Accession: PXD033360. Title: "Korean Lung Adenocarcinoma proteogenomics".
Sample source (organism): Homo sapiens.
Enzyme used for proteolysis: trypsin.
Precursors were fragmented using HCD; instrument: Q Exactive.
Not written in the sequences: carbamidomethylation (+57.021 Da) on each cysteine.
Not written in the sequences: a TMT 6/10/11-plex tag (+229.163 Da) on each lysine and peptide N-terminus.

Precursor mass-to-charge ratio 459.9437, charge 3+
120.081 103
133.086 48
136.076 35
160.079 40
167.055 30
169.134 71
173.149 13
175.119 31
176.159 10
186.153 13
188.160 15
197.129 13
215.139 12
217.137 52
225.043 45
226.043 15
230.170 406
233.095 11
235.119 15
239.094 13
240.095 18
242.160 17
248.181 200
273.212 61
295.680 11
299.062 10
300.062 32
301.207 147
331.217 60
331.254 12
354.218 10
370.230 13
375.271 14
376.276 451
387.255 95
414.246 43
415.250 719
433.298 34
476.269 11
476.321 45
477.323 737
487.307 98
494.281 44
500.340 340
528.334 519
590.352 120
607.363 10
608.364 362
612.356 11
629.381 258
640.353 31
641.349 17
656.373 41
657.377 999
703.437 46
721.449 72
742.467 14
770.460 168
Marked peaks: y1 +K (376.276), y2 +T (477.323), y3 +M (608.364), y4 +I (721.449), b1 +A (301.207), b2 +N (415.250), b3 +L (528.334), b4 +E (657.377), b5 +I (770.460), y3-H2O (590.352), y3-H2O(2+) (295.680), y4-H2O (703.437), b4-NH3 (640.353), a1 (273.212), a2 (387.255), a3 (500.340), a4 (629.381), a5 (742.467), int(MT) (233.095), whole tag (230.170)
Match: ANLEIMTK
Probability correct: 0.99
Mods: only the fixed ones
Theoretical neutral mass: 1376.8103 Da
Precursor mass error: -0.8 ppm
Intensity explained: 81%
Bonds covered: 7 of 7
Taxon: Homo sapiens
Neutral mass: 1376.809 Da
Order not fixed by the main ion series: none